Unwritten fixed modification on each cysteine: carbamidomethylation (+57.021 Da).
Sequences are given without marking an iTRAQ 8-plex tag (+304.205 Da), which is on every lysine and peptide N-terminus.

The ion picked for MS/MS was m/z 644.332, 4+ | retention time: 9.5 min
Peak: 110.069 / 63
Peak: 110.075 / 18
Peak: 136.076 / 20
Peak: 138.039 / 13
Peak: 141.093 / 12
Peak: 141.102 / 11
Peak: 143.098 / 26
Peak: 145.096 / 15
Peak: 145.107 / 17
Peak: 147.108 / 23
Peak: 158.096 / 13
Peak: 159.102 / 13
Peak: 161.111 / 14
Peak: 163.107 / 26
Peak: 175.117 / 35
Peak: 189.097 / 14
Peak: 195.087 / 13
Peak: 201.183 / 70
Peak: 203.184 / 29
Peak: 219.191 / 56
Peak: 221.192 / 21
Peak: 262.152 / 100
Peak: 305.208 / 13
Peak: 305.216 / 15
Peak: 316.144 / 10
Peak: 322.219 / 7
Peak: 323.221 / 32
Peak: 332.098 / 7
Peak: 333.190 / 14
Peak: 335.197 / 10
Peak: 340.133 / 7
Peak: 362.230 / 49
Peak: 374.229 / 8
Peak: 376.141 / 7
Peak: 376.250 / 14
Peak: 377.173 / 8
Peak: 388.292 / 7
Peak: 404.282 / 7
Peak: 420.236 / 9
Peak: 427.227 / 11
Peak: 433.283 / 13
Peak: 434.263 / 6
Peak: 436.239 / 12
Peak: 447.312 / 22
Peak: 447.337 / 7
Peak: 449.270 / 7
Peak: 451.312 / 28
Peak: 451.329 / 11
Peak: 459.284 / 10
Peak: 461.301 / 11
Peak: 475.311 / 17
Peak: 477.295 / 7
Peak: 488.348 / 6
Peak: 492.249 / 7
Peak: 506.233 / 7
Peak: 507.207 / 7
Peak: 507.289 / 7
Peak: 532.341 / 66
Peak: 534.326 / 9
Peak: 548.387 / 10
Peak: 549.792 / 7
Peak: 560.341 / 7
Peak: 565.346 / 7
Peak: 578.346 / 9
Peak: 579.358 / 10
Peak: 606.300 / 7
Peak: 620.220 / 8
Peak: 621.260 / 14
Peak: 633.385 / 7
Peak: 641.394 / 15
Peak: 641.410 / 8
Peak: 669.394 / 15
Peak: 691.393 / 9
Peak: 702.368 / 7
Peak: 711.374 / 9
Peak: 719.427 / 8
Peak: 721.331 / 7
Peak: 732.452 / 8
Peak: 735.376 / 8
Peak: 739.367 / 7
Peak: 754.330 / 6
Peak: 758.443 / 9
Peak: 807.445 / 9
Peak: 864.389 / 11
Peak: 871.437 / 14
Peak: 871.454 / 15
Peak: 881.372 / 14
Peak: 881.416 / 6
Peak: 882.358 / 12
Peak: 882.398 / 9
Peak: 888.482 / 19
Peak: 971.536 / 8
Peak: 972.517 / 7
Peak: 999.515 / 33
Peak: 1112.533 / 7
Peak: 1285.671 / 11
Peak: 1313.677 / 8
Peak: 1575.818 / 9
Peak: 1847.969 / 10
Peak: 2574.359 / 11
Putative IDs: {"GIGHSDQVYKPYDEN[+0.9840]SR": 0.99}
Mods: deamidation on N15
Bond coverage: 13 of 16
Observed mass: 2573.299 Da
Assignments: imm H = 110.069 | imm Y = 136.076 | y1 = 175.117 | y2 = 262.152 | b4++ = 335.197 | b1 = 362.230 | y3 = 377.173 | b6-H2O++ = 427.227 | b6++ = 436.239 | b2 = 475.311 | b3 = 532.341 | b8++ = 549.792 | internal PYDEN[+0.9840] = 620.220 | y5 = 621.260 | b4 = 669.394 | b6 = 871.454 | y7 = 881.372 | b7 = 999.515 | y8 = 1313.677 | y10 = 1575.818

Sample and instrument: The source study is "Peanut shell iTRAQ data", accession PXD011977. This one is from Arachis hypogaea. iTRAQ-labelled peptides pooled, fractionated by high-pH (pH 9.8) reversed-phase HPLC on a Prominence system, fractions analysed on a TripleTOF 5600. enzyme=trypsin. The measurements were made on TripleTOF 5600.